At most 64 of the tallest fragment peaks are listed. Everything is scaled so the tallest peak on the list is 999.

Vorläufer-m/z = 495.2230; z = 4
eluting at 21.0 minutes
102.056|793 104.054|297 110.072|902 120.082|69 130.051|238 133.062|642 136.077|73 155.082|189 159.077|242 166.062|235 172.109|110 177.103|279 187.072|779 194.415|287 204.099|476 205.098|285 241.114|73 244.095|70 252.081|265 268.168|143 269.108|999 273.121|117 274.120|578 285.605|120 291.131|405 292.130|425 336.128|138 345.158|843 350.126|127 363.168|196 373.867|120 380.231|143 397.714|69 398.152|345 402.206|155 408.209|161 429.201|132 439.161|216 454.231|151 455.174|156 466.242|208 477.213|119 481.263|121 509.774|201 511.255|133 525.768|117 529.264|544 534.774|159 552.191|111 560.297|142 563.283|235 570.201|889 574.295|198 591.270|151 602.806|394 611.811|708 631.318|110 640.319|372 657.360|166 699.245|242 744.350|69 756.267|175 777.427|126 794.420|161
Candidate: MHEGDEGPGHHHKPGLGEG
Confidence in the match: very high
Modified residues: none | Chemical formula: C82H120N28O28S | Mass error: +4.1 ppm | Explained intensity: 58% | Precursor neutral mass: 1976.863 Da
Ion assignments: 529.264 (y6+), 657.360 (y7+), 794.420 (y8+), 397.714 (y8++), 466.242 (y9++), 534.774 (y10++), 563.283 (y11++), 611.811 (y12++), 408.209 (y12+++), 640.319 (y13++), 269.108 (b2+), 398.152 (b3+), 455.174 (b4+), 570.201 (b5+), 285.605 (b5++), 699.245 (b6+), 350.126 (b6++), 756.267 (b7+), 187.072 (y2-H2O+), 244.095 (y3-H2O+), 511.255 (y6-H2O+), 525.768 (y10-H2O++), 602.806 (y12-H2O++), 631.318 (y13-H2O++), 552.191 (b5-H2O+), 241.114 (a2+), 155.082 (GP internal), 268.168 (PGL internal), 429.201 (PGHH internal), 439.161 (HEGD internal), 454.231 (PGLGE internal), 102.056 (immonium E), 104.054 (immonium M), 110.072 (immonium H)

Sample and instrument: This one is from Homo sapiens. Recorded for this sample: material: saliva; clinical group: healthy. How were the ions fragmented? By HCD.